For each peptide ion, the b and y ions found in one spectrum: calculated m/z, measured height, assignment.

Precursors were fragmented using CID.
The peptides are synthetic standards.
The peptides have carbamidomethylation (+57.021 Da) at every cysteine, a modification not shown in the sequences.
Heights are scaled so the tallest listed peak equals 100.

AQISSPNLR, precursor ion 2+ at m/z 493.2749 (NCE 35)
811.431 [1] = b8, 786.447 [91] = y7, 673.363 [100] = y6, 586.331 [21] = y5, 499.299 [17] = y4, 457.756 [3] = y8 2+, 400.219 [9] = b4, 393.727 [3] = y7 2+,
313.187 [33] = b3, 200.103 [60] = b2

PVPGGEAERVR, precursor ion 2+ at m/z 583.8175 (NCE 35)
992.516 [2] = b10, 970.506 [8] = y9, 737.346 [3] = b8, 630.368 [2] = y5, 535.291 [4] = y10 2+, 485.757 [100] = y9 2+, 430.288 [5] = y3, 197.128 [2] = b2,
175.119 [2] = y1

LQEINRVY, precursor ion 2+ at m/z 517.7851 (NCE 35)
853.489 [43] = b7, 793.420 [100] = y6, 754.421 [10] = b6, 664.378 [27] = y5, 598.320 [4] = b5, 551.294 [22] = y4, 484.277 [10] = b4, 461.243 [9] = y7 2+,
437.251 [7] = y3, 427.248 [59] = b7 2+, 397.214 [1] = y6 2+, 377.714 [18] = b6 2+, 371.193 [26] = b3, 281.150 [8] = y2, 242.150 [41] = b2, 182.081 [22] = y1

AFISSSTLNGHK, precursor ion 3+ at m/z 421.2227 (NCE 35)
595.812 [4] = y11 2+, 522.278 [100] = y10 2+, 465.736 [22] = y9 2+, 332.197 [2] = b3, 219.113 [11] = b2